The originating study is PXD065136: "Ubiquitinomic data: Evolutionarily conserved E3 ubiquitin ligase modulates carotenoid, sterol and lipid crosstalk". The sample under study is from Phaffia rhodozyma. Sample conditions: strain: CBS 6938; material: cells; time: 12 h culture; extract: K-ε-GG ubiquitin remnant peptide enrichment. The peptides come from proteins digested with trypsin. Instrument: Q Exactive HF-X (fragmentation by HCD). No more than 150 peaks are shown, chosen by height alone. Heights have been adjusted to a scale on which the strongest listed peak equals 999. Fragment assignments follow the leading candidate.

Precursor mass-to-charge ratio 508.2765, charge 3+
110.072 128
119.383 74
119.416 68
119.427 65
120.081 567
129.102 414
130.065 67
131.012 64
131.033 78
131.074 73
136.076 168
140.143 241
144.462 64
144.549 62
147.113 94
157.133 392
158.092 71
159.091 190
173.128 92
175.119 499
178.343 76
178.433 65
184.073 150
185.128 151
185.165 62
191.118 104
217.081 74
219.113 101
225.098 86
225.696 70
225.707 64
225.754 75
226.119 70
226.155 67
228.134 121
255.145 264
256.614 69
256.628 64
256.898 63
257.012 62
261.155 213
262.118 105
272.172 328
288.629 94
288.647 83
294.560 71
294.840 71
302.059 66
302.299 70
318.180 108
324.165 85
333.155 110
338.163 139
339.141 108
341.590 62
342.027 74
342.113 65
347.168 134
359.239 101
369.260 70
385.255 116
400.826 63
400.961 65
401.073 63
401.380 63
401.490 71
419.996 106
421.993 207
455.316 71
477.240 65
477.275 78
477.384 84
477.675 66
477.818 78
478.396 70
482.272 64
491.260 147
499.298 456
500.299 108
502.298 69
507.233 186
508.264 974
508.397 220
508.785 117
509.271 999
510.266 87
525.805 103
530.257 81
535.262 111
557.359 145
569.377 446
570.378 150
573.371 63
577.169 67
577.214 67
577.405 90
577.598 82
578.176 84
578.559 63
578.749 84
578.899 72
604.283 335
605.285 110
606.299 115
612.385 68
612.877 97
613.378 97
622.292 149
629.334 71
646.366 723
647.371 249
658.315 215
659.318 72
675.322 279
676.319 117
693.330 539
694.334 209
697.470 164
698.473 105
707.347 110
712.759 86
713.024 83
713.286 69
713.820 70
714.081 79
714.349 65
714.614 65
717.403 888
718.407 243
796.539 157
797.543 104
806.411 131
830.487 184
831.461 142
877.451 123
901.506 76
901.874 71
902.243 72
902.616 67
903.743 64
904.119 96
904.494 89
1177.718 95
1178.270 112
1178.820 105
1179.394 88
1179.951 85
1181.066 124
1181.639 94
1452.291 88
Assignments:
mz,ion
717.40,y_6
646.37,y_5
120.08,immonium F
693.33,b_8
175.12,y_1
499.30,y_4
157.13,internal AL-CO
604.28,b_7-H2O
272.17,y_2
675.32,b_8-H2O
255.15,y_2-NH3
647.37,y_5 isotope
718.41,y_6 isotope
694.33,b_8 isotope
830.49,y_7
185.13,internal AL
622.29,b_7
338.16,b_8-H2O^2+
347.17,b_8^2+
806.41,b_9
110.07,immonium H
877.45,b_10
228.13,internal NI
676.32,b_8-H2O isotope
385.26,y_3
535.26,b_6
333.16,internal AFN
605.29,b_7-H2O isotope
500.30,y_4 isotope
339.14,b_4
262.12,internal FN
191.12,internal AF-CO
219.11,internal AF
225.10,b_2
158.09,y_1-NH3
629.33,y_5-NH3
482.27,y_4-NH3
Best match: SHGGPVSALAFNIPR (0.99)
Source protein: WD40-repeat-containing subunit of the 18S rRNA processing complex (A0A0F7ST60)
Residues: 162-176
Taxon: Phaffia rhodozyma
Neutral mass: 1521.808 Da